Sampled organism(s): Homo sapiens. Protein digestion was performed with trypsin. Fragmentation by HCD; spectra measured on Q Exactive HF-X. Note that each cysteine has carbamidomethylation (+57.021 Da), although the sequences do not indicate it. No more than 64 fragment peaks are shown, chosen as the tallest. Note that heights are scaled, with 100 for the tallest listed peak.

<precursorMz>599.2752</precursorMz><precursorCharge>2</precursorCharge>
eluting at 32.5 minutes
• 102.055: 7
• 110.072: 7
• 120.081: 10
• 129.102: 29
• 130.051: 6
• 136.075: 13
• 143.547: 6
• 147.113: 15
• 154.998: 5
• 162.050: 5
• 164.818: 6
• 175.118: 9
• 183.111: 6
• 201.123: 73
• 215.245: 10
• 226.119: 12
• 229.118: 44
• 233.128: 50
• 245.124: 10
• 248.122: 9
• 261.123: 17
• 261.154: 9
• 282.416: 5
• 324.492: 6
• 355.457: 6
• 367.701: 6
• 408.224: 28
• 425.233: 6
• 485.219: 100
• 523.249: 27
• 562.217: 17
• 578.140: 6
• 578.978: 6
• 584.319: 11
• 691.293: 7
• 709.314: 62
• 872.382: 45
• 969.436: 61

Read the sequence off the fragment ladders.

The precursor appears at m/z 599.2752 with charge 2+; its neutral mass is 1196.536 Da.

Beginning at water plus a proton (19.018), read the y ions from the C-terminus:
y1 147.113: +128.095 = K
y2 261.154: +114.041 = N
y3 408.224: +147.070 = F
y4 523.249: +115.025 = perhaps D
y? 709.314: +186.065 = possibly W, or A + D, or E + G (order not shown)
y? 872.382: +163.068 = Y
y? 969.436: +97.054 = P
Spacing between the final y ion and MH+: 228.11 = possibly D + L/I, or E + V, or M + P (order not shown)

These singly charged ions give only part of the sequence: [228.11]PY[186.065][115.025]FNK.

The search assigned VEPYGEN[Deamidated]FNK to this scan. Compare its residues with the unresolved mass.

228.11: VE, 228.111 by calculation
186.065: GE, 186.064 by calculation
115.025: N[Deamidated], 115.027 by calculation
The peptide's calculated mass is 1196.535 Da.

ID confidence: firm, 98%
Peak identities: 102.06 immonium E | 120.08 immonium F | 129.10 y1-H2O | 136.08 immonium Y | 147.11 y1 | 201.12 a2 | 229.12 b2 | 233.13 internal-PY-CO | 261.12 internal-PY | 261.15 y2 | 408.22 y3 | 485.22 y8²⁺ | 523.25 y4 | 562.22 internal-PYGEN[Deamidated] | 709.31 y6 | 872.38 y7 | 969.44 y8